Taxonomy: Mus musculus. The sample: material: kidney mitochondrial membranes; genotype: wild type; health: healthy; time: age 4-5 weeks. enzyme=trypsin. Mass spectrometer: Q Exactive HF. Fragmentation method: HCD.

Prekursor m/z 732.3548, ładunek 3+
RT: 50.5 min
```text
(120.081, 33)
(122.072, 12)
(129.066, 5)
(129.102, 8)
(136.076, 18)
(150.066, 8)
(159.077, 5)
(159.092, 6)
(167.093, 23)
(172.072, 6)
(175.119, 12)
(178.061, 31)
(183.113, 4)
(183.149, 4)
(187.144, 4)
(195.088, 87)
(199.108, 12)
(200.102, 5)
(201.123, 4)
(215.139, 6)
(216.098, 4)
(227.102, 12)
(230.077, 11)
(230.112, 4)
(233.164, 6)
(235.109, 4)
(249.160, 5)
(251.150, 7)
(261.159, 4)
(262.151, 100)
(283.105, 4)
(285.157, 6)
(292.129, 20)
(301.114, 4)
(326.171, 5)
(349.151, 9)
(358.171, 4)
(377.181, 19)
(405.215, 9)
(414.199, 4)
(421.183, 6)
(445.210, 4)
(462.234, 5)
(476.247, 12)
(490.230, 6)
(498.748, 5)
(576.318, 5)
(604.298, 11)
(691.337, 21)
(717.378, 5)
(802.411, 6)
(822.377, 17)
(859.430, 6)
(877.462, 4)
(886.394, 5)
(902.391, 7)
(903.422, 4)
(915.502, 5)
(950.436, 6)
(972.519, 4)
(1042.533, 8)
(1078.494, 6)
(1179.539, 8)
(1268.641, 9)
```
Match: GGDFLEGNIITGAQMSQVN[Deamidated]SR (confidence 0.99)
Calculated mass: 2194.0324 Da
Share of listed intensity explained: 41%
Precursor neutral mass: 2194.043 Da
Stretches of unproven order: G1-D3, F4-L5, E6-I9, G12-A13, S16-Q17
Peak assignments:
120.08: immonium F
175.12: y1
230.08: b3
230.11: y4-NH3 2+
262.15: y2
283.11: int. EGN-H2O
285.16: int. GNI
301.11: int. EGN
358.17: int. TGAQ
377.18: y3
414.20: int. LEGN
462.23: a5
476.25: y4
490.23: b5
691.34: y6
822.38: y7
886.39: b9-NH3
903.42: b9
950.44: y8
1078.49: y10
1179.54: y11